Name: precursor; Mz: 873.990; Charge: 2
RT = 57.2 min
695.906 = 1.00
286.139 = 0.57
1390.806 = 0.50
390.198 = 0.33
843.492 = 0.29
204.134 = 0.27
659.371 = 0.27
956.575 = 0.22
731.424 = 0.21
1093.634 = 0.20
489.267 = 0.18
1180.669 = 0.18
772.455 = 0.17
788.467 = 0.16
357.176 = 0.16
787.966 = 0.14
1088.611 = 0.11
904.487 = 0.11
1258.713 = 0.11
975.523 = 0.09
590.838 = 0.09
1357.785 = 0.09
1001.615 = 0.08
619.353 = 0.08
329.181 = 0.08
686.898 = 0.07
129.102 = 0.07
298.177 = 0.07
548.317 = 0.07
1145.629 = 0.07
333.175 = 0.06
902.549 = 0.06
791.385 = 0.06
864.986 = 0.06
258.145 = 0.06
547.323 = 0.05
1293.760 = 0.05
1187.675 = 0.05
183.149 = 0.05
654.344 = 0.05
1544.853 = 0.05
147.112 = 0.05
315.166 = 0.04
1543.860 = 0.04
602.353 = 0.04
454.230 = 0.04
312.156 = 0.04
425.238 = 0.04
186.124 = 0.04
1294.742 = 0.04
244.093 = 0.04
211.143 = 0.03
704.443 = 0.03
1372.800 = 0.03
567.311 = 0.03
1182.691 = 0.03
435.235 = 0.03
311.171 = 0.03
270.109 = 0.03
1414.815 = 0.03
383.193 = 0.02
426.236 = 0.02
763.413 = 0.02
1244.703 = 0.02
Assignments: 147.112 [y1], 204.134 [y2], 333.175 [y3], 390.198 [y4], 489.267 [y5], 602.353 [y6], 659.371 [y7], 772.455 [y8], 843.492 [y9], 956.575 [y10], 1093.634 [y11], 547.323 [y11++], 1180.669 [y12], 590.838 [y12++], 1293.760 [y13], 1390.806 [y14], 695.906 [y14++], 731.424 [y15++], 787.966 [y16++], 286.139 [b3], 357.176 [b4], 454.230 [b5], 567.311 [b6], 654.344 [b7], 904.487 [b9], 975.523 [b10], 1088.611 [b11], 1145.629 [b12], 1258.713 [b13], 1357.785 [b14], 1414.815 [b15], 129.102 [y1-H2O], 186.124 [y2-H2O], 315.166 [y3-H2O], 1372.800 [y14-H2O], 686.898 [y14-H2O++], 258.145 [a3], 329.181 [a4], 426.236 [a5], 864.986 [precursor-H2O++], 183.149 [int(PL-CO)], 211.143 [int(PL)], 244.093 [int(GEG)], 298.177 [int(PLS)], 435.235 [int(PLSH)], 548.317 [int(PLSHL)], 619.353 [int(PLSHLA)], 788.467 [y16++ 13C]
Top hit: GDLAPLSHLALGLVGEGK
P(correct): 0.99
Matched intensity: 91%
Protein: Histidine ammonia-lyase (HAL, P42357)
Stretches of unproven order: G1-D2

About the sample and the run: The sample was sourced from Homo sapiens. Method used for fragmentation: HCD.